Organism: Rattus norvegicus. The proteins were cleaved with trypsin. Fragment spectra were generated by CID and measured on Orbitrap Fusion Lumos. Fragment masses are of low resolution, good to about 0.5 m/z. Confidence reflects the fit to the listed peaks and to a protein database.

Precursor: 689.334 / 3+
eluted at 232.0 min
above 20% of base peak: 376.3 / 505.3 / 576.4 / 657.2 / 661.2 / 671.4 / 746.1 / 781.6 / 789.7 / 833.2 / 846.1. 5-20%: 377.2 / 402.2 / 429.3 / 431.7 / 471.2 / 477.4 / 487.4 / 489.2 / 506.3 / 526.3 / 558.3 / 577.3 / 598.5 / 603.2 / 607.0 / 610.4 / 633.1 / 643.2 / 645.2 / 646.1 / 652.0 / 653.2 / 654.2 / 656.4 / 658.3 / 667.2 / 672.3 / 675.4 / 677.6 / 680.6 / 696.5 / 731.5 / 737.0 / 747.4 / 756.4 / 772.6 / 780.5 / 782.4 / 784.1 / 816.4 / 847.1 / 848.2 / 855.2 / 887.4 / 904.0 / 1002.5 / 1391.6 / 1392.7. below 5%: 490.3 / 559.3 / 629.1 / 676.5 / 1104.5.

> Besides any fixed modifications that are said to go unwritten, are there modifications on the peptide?
Reportable modification: yes; acetylation on the N-terminus and a TMT 6/10/11-plex tag on K16.

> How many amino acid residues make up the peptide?
Residue count: 16.

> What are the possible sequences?
(ac)-MDLSWATQESEAVAEK(tmt) [0.99]

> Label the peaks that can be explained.
y1 (376.3); y1 iso1 (377.2); b3 (402.2); b4-H2O (471.2); y2-H2O (487.4); b4 (489.2); b4 iso1 (490.3); y2 (505.3); y2 iso1 (506.3); y3-H2O (558.3); y3 (576.4); y3 iso1 (577.3); y9^2 (610.4); b11-H2O^2 or y10-H2O^2 (652.0); b5-H2O (657.2); b5-H2O iso1 (658.3); y10^2 or b11^2 (661.2); y4 (675.4); y4 iso1 (676.5); y11^2 or b12^2 (696.5); b13-H2O^2 (737.0); b13^2 (746.1); b14-H2O^2 (772.6); y12-H2O^2 (780.5); b14^2 (781.6); y12^2 (789.7); y13^2 (833.2); b15^2 (846.1); b9 (1104.5); b12 or y11 (1391.6)